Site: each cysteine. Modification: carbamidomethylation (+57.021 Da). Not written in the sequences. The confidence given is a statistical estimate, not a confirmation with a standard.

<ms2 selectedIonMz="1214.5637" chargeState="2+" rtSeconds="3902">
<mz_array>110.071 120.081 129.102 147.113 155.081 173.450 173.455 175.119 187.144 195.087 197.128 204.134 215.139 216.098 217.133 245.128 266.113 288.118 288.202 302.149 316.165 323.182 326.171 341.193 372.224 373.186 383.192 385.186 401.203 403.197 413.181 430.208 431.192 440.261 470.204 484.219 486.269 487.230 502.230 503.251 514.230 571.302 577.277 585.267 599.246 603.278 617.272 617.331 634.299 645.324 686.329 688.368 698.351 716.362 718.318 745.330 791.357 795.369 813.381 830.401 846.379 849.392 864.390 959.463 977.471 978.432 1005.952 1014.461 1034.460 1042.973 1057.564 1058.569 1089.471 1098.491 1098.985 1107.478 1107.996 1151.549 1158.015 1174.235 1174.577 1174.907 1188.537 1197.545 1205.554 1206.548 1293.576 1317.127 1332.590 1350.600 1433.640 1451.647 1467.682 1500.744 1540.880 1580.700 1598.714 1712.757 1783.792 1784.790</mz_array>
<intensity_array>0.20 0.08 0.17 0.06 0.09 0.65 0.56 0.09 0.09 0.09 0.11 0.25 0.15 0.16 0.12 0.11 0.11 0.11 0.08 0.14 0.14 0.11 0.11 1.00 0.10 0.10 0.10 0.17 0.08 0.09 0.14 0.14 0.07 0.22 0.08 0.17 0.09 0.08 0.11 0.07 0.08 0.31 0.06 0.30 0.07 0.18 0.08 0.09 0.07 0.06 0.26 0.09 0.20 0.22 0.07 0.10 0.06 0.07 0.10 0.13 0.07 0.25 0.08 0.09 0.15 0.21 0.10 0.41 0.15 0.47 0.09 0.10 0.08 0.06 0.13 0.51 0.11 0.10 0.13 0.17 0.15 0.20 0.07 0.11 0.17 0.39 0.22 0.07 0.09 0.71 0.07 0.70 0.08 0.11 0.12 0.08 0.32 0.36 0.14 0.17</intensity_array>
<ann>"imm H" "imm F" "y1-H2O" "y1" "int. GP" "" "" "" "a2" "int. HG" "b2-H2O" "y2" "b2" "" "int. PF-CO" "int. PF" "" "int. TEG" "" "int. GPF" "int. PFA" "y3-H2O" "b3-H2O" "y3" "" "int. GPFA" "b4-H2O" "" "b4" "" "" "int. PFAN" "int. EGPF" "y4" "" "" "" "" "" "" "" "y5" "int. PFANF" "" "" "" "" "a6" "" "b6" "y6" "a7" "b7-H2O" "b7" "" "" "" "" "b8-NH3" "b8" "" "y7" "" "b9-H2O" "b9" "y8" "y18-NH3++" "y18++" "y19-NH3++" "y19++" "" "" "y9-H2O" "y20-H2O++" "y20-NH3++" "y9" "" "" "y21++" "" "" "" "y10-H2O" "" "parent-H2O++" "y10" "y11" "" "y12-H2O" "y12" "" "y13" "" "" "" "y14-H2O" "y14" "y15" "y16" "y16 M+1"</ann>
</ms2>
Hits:
1) ITEGPFANFTGSVEEYDMVHGK (0.99)
Modifications: none | Chemical formula: C108H158N26O36S | Theoretical neutral mass: 2427.1053 Da | Precursor mass error: +3.1 ppm | Explained intensity: 68% | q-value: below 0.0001 | Neutral mass: 2427.113 Da | Stretches of unproven order: P5-F6

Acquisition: The study covers Sulfurospirillum multivorans and Sulfurospirillum cavolei NBRC 109482. Conditions of this sample: material: cells; extract: crude extract, short SDS gel cleanup. Protease for the digest: trypsin. Acquisition: HCD on Orbitrap Fusion.